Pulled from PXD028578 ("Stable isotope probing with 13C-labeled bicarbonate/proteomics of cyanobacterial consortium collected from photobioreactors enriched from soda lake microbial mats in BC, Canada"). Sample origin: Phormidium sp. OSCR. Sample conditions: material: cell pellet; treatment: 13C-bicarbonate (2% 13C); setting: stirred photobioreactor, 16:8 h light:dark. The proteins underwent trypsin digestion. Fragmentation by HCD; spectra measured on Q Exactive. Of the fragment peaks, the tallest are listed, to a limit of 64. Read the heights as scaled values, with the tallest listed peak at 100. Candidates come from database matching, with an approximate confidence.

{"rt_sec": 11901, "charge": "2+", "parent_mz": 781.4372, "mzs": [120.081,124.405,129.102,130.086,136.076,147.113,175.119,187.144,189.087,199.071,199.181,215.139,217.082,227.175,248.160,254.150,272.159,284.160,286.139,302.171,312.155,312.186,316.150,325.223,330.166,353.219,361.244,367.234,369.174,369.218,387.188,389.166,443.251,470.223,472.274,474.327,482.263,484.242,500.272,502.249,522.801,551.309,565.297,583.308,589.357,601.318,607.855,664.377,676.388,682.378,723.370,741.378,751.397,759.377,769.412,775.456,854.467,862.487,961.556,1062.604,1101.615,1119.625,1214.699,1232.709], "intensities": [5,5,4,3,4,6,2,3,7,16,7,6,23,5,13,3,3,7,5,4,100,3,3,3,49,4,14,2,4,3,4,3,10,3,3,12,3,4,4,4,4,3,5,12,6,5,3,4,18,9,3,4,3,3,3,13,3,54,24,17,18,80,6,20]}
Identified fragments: y1+ +K at 147.113 | y2+ +T at 248.160 | y3+ +L at 361.244 | y4+ +I at 474.327 | y5+ +D at 589.357 | y6+ +S at 676.388 | y7+ +V at 775.456 | y8+ +S at 862.487 | y9+ +V at 961.556 | y10+ +T at 1062.604 | y11+ +G at 1119.625 | y12+ +L at 1232.709 | b2+ +DT at 217.082 | b3+ +L at 330.166 | b4+ +L at 443.251 | b5+ +G at 500.272 | b6+ +T at 601.318 | y1-H2O+ at 129.102 | y1-NH3+ at 130.086 | y9-H2O++ at 472.274 | y10-H2O++ at 522.801 | y11-H2O+ at 1101.615 | y11-H2O++ at 551.309 | y12-H2O+ at 1214.699 | y12-H2O++ at 607.855 | b2-H2O+ at 199.071 | b3-H2O+ at 312.155 | b5-H2O+ at 482.263 | b6-H2O+ at 583.308 | b7-H2O+ at 682.378 | b8-H2O+ at 769.412 | a2+ at 189.087 | a3+ at 302.171 | int(TL-CO) at 187.144 | int(LL-CO) at 199.181 | int(TL) at 215.139 | int(LL) at 227.175 | int(LGT-H2O) at 254.150 | int(LGT) at 272.159 | int(SDI) at 316.150 | int(SVSD) at 389.166
First choice: DTLLGTVSVSDILTK - 0.99
PTMs: none | Monoisotopic mass: 1560.8611 Da | Mass error: -0.8 ppm | Neutral mass: 1560.860 Da | Order taken from the database: D1-T2